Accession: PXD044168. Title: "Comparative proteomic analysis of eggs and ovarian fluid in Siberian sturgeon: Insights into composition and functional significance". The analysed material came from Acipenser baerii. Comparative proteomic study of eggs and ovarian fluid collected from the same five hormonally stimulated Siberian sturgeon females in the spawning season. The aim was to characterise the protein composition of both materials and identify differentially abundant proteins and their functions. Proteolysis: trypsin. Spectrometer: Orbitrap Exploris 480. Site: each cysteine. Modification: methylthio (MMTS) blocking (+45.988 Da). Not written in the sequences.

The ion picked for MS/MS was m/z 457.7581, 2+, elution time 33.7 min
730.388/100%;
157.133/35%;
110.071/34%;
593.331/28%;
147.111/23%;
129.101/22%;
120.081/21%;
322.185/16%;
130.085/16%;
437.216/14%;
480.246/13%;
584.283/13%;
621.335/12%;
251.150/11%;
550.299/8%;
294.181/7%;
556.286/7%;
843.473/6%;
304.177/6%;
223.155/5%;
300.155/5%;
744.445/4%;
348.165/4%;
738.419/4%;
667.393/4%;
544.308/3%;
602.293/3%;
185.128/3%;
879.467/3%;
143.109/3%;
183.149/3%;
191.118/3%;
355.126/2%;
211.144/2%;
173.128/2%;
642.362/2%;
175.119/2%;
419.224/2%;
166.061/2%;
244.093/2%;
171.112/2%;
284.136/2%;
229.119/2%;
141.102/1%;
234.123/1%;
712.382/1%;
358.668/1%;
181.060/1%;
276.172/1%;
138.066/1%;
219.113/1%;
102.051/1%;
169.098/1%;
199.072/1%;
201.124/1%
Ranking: {"AIHLDAFK": "99%"}
Mods: none
Molecular formula: C43H67N11O11
Mass error: -0.6 ppm
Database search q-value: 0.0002
Peak identities: imm H 110.071; imm F 120.081; y1-H2O 129.101; y1-NH3 130.085; y1 147.111; a2 157.133; b2 185.128; internal-AF-CO 191.118; internal-LD-CO 201.124; internal-AF 219.113; internal-IH-CO 223.155; internal-LD 229.119; internal-IH 251.150; y2-H2O 276.172; y2 294.181; internal-LDA 300.155; b3-H2O 304.177; b3 322.185; internal-HLDA 437.216; y4 480.246; b5 550.299; y5 593.331; b6 621.335; y6-H2O 712.382; y6 730.388; y7 843.473